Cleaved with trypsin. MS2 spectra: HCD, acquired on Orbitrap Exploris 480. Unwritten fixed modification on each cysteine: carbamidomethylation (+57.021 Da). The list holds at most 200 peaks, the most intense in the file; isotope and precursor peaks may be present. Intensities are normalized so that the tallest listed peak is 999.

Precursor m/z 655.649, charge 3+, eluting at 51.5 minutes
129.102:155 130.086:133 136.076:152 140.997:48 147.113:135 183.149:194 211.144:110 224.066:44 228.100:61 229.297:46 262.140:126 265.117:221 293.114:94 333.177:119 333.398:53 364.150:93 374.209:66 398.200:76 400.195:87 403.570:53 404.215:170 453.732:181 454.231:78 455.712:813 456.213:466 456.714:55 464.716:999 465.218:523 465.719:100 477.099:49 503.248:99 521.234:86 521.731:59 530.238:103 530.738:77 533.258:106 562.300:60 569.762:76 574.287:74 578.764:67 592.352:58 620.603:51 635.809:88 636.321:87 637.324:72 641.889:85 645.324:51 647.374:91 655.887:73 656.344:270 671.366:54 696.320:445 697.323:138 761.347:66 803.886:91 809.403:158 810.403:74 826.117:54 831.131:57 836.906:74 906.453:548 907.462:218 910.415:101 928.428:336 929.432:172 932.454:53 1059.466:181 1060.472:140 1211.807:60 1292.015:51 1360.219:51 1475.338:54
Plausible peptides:
1. EYIRHNDMPIYEAADK - 90%
Modifications: none; Elemental formula: C86H129N23O28S; Neutral mass: 1963.925 Da; Peptide ends: one end was not made by the enzyme; Residues whose order the peaks leave open: E1-Y2, I3-R4, H5-D7
Fragment assignments:
129.102,y1-H2O
130.086,y1-NH3
136.076,immonium Y
147.113,y1
183.149,PI-CO internal
211.144,PI internal
262.140,y2
265.117,a2
293.114,b2
333.177,y3
364.150,YEA internal
374.209,PIY internal
398.200,b6-H2O^2+
404.215,y4
453.732,y8^2+
454.231,y8^2+ iso1
455.712,b7-H2O^2+
456.213,b7-H2O^2+ iso1
456.714,b7-H2O^2+ iso2
464.716,b7^2+
465.218,b7^2+ iso1
465.719,b7^2+ iso2
503.248,PIYE internal
521.234,b8-H2O^2+
530.238,b8^2+
530.738,b8^2+ iso1
533.258,y5
562.300,b4
569.762,b9-H2O^2+
574.287,PIYEA internal
578.764,b9^2+
645.324,PIYEAA internal
696.320,y6
697.323,y6 iso1
809.403,y7
810.403,y7 iso1
836.906,y14^2+
906.453,y8
907.462,y8 iso1
910.415,b7-H2O
928.428,b7
929.432,b7 iso1
1059.466,b8
1060.472,b8 iso1